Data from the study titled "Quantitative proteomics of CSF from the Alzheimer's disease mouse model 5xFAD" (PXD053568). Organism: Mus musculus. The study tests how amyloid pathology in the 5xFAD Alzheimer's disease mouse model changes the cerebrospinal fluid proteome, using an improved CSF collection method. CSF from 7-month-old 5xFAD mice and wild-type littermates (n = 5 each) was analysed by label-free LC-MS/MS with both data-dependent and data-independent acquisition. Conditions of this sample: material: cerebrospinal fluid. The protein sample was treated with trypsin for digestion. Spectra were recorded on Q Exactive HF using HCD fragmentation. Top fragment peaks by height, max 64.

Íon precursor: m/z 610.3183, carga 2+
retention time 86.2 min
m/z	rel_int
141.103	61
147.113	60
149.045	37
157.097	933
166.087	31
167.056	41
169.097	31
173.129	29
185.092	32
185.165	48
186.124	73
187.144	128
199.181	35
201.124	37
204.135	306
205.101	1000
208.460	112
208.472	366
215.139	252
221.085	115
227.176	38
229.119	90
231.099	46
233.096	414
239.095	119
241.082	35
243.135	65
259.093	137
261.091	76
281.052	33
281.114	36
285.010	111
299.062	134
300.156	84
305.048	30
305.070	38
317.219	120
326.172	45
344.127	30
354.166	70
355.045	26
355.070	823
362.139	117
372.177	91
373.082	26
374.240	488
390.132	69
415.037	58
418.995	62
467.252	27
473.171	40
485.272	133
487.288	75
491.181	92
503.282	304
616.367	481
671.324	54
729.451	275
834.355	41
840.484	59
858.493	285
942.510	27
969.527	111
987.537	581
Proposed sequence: TMEEILEGLK(cam)
Match confidence: likely, 75%
Other contenders: other, long shot, 25%
Interpreted peaks: a2 205.101, y8 987.537, y3 374.240, y5 616.367, b2 233.096, y1 204.135, y4 503.282, y7 858.493, y6 729.451, EI-28 internal 215.139, EE internal 259.093, y4-18 485.272, y2 317.219, b3 362.139, y8-18 969.527, b4 491.181, EEI internal 372.177, LEG internal 300.156, ME internal 261.091, y1-18 186.124, EEI-18 internal 354.166, MEE internal 390.132, EI internal 243.135, y7-18 840.484, EE-28 internal 231.099, b4-18 473.171, IL internal 227.176, IL-28 internal 199.181, EE-18 internal 241.082, b3-18 344.127